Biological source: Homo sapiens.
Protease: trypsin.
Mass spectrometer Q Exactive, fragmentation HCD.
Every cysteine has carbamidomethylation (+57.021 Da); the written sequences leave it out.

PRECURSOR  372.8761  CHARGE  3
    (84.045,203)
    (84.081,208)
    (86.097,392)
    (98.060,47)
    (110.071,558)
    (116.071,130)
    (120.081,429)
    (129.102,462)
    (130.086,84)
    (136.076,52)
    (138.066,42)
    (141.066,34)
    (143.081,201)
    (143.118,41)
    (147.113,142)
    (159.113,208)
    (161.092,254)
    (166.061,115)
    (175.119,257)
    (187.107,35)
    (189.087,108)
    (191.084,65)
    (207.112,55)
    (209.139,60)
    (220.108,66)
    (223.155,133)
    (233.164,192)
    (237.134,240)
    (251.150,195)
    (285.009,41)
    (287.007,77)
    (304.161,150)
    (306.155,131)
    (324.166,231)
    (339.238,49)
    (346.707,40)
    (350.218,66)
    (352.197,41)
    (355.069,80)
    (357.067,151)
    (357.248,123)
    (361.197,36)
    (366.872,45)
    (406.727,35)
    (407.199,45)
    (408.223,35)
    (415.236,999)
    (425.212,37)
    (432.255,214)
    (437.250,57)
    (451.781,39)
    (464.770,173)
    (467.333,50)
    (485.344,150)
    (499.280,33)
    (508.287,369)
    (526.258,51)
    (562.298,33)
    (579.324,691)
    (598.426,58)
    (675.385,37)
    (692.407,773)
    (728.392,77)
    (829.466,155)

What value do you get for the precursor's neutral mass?
Multiplying (m/z − 1.00728) by 3 gives a neutral mass of 1115.606 Da.

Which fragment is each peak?
84.045 E-H2O immonium, 84.081 K-NH3 immonium, 86.097 L/I immonium, 110.071 H immonium, 120.081 F immonium, 159.113 SV-CO internal, 161.092 a2, 175.119 y1, 187.107 SV internal, 189.087 b2, 209.139 VH-CO internal, 223.155 HL-CO internal, 237.134 VH internal, 251.150 HL internal, 304.161 y2, 306.155 SVH-H2O internal, 324.166 SVH internal, 346.707 y5++, 350.218 VHL internal, 366.872 precursor-H2O+++, 406.727 y6-NH3++, 407.199 b4-H2O, 415.236 y6++, 425.212 b4, 432.255 y3, 437.250 SVHL internal, 464.770 y7++, 499.280 y8-H2O++, 508.287 y8++, 562.298 y4-NH3, 579.324 y4, 675.385 y5-NH3, 692.407 y5, 829.466 y6

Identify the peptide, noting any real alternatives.
TSVHLFKER (99%)

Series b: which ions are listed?
b2 and b4.

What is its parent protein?
Coagulation factor XIII A chain (F13A1, P00488), residues 49 to 57.

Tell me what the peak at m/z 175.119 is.
The peak at m/z 175.119 comes from y1, that is, the last residue (R), charge 1+.